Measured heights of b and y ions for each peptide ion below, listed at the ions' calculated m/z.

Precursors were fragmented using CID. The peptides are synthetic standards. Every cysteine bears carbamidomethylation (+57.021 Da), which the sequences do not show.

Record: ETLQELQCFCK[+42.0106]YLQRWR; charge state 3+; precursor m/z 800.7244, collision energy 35
259.1533/1.00 (y3^2+)
379.7246/2.00 (y5^2+)
461.2563/4.00 (y6^2+)
472.2402/2.00 (b4)
546.3091/3.00 (y7^2+)
601.2828/4.00 (b5)
626.3244/7.00 (y8^2+)
699.8586/10.00 (y9^2+)
714.3668/4.00 (b6)
758.4420/5.00 (y5)
779.8739/52.98 (y10^2+)
842.4254/2.00 (b7)
843.9032/89.99 (y11^2+)
900.4453/83.01 (y12^2+)
964.9666/100.00 (y13^2+)
1002.4561/3.00 (b8)
1020.4875/14.00 (b15^2+)
1028.9958/40.99 (y14^2+)
1085.5378/12.00 (y15^2+)

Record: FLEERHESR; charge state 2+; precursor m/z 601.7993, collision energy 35
175.1190/4.76 (y1)
261.1598/14.28 (b2)
262.1510/80.96 (y2)
342.6805/19.04 (y5^2+)
390.2024/9.52 (b3)
406.7061/9.52 (b6^2+)
407.2017/52.39 (y6^2+)
471.2274/9.52 (b7^2+)
514.7434/23.80 (b8^2+)
528.2525/47.61 (y4)
675.3461/19.04 (b5)
684.3536/4.76 (y5)
812.4050/23.80 (b6)
813.3962/14.28 (y6)
941.4476/100.00 (b7)
942.4388/52.39 (y7)
1028.4796/14.28 (b8)

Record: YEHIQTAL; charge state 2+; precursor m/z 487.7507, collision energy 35
203.1390/12.00 (y2)
293.1132/3.00 (b2)
304.1867/12.00 (y3)
336.1610/1.00 (b5^2+)
386.6848/4.00 (b6^2+)
422.2034/100.00 (b7^2+)
430.1721/5.00 (b3)
432.2453/7.00 (y4)
543.2562/9.00 (b4)
545.3293/2.00 (y5)
671.3148/37.01 (b5)
682.3882/2.00 (y6)
772.3624/26.00 (b6)
843.3995/85.99 (b7)

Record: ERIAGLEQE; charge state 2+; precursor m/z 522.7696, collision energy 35
148.0604/5.00 (y1)
276.1190/45.00 (y2)
286.1510/12.00 (b2)
320.6925/2.00 (b6^2+)
385.2138/12.00 (b7^2+)
399.2350/20.00 (b3)
405.1616/41.99 (y3)
449.2431/54.00 (b8^2+)
458.2484/6.00 (y8^2+)
470.2722/38.99 (b4)
527.2936/2.00 (b5)
575.2672/29.00 (y5)
640.3777/100.00 (b6)
646.3043/17.00 (y6)
759.3883/13.00 (y7)
769.4203/81.01 (b7)
897.4789/43.99 (b8)
915.4894/2.00 (y8)

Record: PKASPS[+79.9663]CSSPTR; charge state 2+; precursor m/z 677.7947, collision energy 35
226.1550/2.00 (b2)
297.1921/2.00 (b3)
373.2194/2.00 (y3)
384.2242/5.00 (b4)
460.2514/1.00 (y4)
547.2834/2.00 (y5)
629.2683/100.00 (y11^2+)
648.2753/2.00 (b6)
707.3141/2.00 (y6)
874.3124/4.00 (y7)
971.3652/5.00 (y8)
1058.3972/1.00 (y9)
1129.4343/3.00 (y10)

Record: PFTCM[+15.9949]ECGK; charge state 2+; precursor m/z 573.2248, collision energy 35
204.1343/3.17 (y2)
245.1284/23.80 (b2)
346.1761/12.70 (b3)
364.1649/14.28 (y3)
400.6404/6.35 (y6^2+)
451.1642/14.28 (y7^2+)
493.2075/6.35 (y4)
506.2068/3.17 (b4)
524.6985/15.87 (y8^2+)
640.2429/7.93 (y5)
653.2422/3.17 (b5)
782.2848/11.11 (b6)
800.2736/22.22 (y6)
901.3212/100.00 (y7)
942.3154/4.76 (b7)
999.3369/4.76 (b8)
1048.3896/15.87 (y8)

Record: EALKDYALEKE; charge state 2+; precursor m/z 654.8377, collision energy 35
201.0870/8.00 (b2)
276.1554/36.01 (y2)
279.1501/5.00 (b5^2+)
295.1632/10.00 (y5^2+)
314.1711/13.00 (b3)
360.6818/7.00 (b6^2+)
376.6949/25.00 (y6^2+)
396.2003/9.00 (b7^2+)
405.1980/22.00 (y3)
434.2083/6.00 (y7^2+)
442.2660/11.00 (b4)
452.7424/11.00 (b8^2+)
498.2558/27.00 (y8^2+)
517.2637/24.00 (b9^2+)
518.2820/18.99 (y4)
554.7979/28.00 (y9^2+)
557.2930/56.98 (b5)
581.3112/83.98 (b10^2+)
589.3192/45.00 (y5)
590.3164/100.00 (y10^2+)
720.3563/45.00 (b6)
752.3825/32.01 (y6)
791.3934/20.00 (b7)
867.4094/54.98 (y7)
904.4775/37.01 (b8)
995.5044/42.99 (y8)
1033.5200/42.99 (b9)
1108.5885/9.00 (y9)
1161.6150/12.00 (b10)
1179.6256/2.00 (y10)

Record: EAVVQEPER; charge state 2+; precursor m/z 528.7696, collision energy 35
175.1190/7.00 (y1)
201.0870/9.00 (b2)
300.1554/15.00 (b3)
304.1616/2.00 (y2)
329.6614/4.00 (y5^2+)
379.1956/20.00 (y6^2+)
399.2238/10.00 (b4)
401.2143/100.00 (y3)
428.7298/16.00 (y7^2+)
656.3250/7.00 (b6)
658.3155/100.00 (y5)
757.3839/49.00 (y6)
856.4523/12.00 (y7)